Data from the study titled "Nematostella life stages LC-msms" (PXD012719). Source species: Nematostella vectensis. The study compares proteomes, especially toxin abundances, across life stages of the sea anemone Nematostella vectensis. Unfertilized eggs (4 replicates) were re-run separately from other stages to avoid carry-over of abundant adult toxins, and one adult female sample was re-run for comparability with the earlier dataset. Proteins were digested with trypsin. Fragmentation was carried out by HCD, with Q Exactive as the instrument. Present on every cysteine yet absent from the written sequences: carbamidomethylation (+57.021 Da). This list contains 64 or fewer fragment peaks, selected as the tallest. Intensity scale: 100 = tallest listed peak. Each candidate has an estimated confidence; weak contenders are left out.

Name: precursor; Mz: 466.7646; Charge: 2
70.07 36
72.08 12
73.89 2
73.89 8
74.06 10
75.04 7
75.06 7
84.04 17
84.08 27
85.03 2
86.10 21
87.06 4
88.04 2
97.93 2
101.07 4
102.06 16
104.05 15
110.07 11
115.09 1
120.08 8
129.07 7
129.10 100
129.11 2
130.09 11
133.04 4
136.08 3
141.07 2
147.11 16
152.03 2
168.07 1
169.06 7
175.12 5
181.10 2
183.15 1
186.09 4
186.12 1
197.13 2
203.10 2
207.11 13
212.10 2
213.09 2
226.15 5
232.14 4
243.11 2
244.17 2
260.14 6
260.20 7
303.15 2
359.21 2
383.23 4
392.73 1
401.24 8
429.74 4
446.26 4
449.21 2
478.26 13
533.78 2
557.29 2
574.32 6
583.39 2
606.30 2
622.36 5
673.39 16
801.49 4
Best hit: MKVQGELK (0.99)
Modified residues: none
Elemental formula: C40H73N11O12S
Error: -1.5 ppm
Intensity explained: 59%
Backbone bonds with an ion: 6 of 7
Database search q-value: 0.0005
Measured neutral mass: 931.515 Da
Identified fragments: 72.08 [Imm-V], 84.04 [Imm-E-H2O], 84.08 [Imm-K-NH3], 86.10 [Imm-L/I], 101.07 [Imm-Q], 102.06 [Imm-E], 104.05 [Imm-M], 129.10 [y1-H2O], 130.09 [y1-NH3], 147.11 [y1], 243.11 [b2-NH3], 260.14 [b2], 260.20 [y2], 359.21 [b3], 392.73 [y7-NH3(2+)], 401.24 [y7(2+)], 446.26 [y4], 557.29 [y5-NH3], 574.32 [y5], 673.39 [y6], 801.49 [y7]